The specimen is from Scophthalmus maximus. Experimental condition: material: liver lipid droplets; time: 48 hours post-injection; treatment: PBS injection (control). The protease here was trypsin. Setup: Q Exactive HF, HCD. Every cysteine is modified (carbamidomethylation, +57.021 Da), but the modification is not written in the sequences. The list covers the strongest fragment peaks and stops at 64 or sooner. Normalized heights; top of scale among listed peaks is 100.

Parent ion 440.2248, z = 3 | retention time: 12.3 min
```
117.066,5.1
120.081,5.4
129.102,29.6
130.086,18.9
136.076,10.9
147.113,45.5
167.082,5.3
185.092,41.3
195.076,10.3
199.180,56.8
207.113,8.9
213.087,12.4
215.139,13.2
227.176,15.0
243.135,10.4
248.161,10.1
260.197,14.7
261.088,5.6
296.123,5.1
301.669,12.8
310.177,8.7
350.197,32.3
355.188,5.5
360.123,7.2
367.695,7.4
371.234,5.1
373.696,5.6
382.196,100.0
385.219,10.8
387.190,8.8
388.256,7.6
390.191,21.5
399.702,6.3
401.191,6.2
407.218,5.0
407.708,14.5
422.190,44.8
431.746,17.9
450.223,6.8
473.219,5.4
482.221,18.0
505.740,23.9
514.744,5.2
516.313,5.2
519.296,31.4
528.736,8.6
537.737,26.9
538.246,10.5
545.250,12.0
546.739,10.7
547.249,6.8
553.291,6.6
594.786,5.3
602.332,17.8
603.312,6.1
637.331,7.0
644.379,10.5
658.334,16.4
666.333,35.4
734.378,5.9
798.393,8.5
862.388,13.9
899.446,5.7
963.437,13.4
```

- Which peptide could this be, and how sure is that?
  LLETGM[+15.9949]LCHTK
How sure: 0.90

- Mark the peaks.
  y1-H2O (129.102) | y1-NH3 (130.086) | y1 (147.113) | a2 (199.180) | b2 (227.176) | y2 (248.161) | y3 (385.219) | y8-CH4SO²⁺ (450.223) | y8-H2O²⁺ (473.219) | y8²⁺ (482.221) | y9-CH4SO²⁺ (514.744) | y9-H2O²⁺ (537.737) | y4 (545.250) | y9²⁺ (546.739) | y5 (658.334) | y7-CH4SO (798.393) | y7 (862.388) | y8-CH4SO (899.446) | y8 (963.437)
Probable second peptide in the scan: DPM[+15.9949]MQLK (2+, m/z 439.71): b2 (213.087) | y2 (260.197) | b3 (360.123) | y3 (388.256) | y4 (519.296) | y5 (666.333)